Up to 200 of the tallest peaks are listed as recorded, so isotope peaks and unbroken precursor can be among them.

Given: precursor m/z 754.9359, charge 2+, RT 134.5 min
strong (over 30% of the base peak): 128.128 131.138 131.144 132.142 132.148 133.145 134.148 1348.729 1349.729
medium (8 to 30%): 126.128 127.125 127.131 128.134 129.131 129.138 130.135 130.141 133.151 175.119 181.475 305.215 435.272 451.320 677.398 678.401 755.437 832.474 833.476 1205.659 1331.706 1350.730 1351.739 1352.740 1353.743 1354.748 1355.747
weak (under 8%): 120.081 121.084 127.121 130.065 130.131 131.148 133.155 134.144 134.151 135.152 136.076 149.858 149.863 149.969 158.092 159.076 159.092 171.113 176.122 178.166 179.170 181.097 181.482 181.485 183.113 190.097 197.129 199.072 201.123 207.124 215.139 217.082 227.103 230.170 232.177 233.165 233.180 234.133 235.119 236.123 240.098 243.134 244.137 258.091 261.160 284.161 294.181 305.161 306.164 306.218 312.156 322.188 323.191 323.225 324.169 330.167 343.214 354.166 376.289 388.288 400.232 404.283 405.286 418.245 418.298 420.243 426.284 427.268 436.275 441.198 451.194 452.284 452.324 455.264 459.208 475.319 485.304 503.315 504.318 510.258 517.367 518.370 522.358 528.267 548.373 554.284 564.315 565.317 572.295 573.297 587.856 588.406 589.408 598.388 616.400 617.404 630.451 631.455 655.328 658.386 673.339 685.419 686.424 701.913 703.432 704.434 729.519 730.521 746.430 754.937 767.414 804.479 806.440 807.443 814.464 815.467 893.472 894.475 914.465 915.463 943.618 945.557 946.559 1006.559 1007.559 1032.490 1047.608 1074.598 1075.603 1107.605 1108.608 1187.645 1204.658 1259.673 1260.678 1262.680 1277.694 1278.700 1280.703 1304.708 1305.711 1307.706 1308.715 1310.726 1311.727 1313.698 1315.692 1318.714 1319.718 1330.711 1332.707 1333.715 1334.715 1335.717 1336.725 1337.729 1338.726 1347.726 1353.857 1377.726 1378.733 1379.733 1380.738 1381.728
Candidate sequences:
1. [+304.2071]-PTLSEIELFR: 99%
Modified residues: a TMTpro tag on the N-terminus | Theoretical neutral mass: 1507.8571 Da | Backbone bonds with an ion: 9 of 9 | Residues the ladder does not order: none
Peaks accounted for:
mz,ion
120.081,Imm-F
121.084,Imm-F 13C
126.128,reporter
127.121,reporter
127.125,reporter
127.131,reporter
128.128,reporter
128.134,reporter
129.131,reporter
129.138,reporter
130.131,reporter
130.135,reporter
130.141,reporter
131.138,reporter
131.144,reporter
131.148,reporter
132.142,reporter
132.148,reporter
133.145,reporter
133.151,reporter
133.155,reporter
134.144,reporter
134.148,reporter
134.151,reporter
135.152,reporter
158.092,y1-17
175.119,y1
176.122,y1 13C
305.161,y2-17
305.215,whole tag
306.164,y2-17 13C
306.218,whole tag 13C
312.156,internal-LSE-18
322.188,y2
323.191,y2 13C
330.167,internal-LSE
418.245,y3-17
435.272,y3
436.275,y3 13C
459.208,internal-SEIE
475.319,a2
485.304,b2-18
503.315,b2
504.318,b2 13C
564.315,y4
588.406,a3
598.388,b3-18
616.400,b3
617.404,b3 13C
677.398,y5
685.419,b4-18
703.432,b4
746.430,precursor-17^2
754.937,precursor^2
804.479,a5
806.440,y6
807.443,y6 13C
814.464,b5-18
832.474,b5
833.476,b5 13C
893.472,y7
945.557,b6
946.559,b6 13C
1006.559,y8
1074.598,b7
1107.605,y9

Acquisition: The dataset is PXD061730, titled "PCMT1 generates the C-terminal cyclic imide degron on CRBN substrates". The study's record names Homo sapiens and Mus musculus. Sample conditions: run type: fraction series; material: hippocampus; tmt channels: wild type and Crbn knockout mice (4 each); fraction: 14. Protein cleavage by trypsin. Instrument: Orbitrap Eclipse; fragmentation: HCD.